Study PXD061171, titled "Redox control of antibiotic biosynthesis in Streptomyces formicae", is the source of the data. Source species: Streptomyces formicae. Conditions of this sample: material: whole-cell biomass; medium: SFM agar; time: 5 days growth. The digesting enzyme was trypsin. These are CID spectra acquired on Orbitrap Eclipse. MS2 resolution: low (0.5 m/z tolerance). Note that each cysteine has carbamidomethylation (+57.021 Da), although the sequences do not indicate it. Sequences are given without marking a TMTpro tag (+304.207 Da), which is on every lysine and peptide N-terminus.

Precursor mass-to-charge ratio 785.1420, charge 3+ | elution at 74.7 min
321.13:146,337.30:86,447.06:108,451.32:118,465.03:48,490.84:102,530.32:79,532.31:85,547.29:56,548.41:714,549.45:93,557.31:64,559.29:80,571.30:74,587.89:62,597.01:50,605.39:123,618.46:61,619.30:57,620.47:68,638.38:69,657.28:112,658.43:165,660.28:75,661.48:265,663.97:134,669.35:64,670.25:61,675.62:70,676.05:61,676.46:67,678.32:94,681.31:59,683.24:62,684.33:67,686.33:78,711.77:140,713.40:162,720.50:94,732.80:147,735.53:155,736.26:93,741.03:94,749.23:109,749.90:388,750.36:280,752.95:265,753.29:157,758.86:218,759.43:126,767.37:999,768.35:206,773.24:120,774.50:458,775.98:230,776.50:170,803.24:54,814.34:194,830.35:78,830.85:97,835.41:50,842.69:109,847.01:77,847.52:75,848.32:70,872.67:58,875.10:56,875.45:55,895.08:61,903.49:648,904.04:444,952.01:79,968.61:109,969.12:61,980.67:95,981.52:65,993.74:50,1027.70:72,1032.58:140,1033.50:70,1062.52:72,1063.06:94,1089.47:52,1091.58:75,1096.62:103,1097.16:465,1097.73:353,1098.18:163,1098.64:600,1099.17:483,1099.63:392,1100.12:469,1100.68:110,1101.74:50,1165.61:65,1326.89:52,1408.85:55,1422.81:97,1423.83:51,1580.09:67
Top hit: LNEIPGVSCVKPK [very strong]
Matched intensity: 25%
Bonds covered: 10 of 12
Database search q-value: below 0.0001
From protein: alanine transaminase (KY5_6595c, A0A291QJJ0)
Taxon: Streptomyces formicae
Residues whose order the peaks leave open: P5-G6, C9-V10
Annotated peaks: 451.32 y1, 465.03 b6++, 490.84 y3++, 530.32 y2-H2O, 532.31 b2, 548.41 y2, 549.45 y2 M+1, 620.47 y5++, 661.48 b3, 663.97 y6++, 678.32 b10-H2O++, 713.40 y7++, 774.50 b4, 847.01 y10++, 903.49 b11++, 952.01 b12++, 968.61 y12++, 980.67 y3, 981.52 y3 M+1, 1027.70 b7, 1096.62 b8-H2O, 1326.89 y6, 1580.09 y9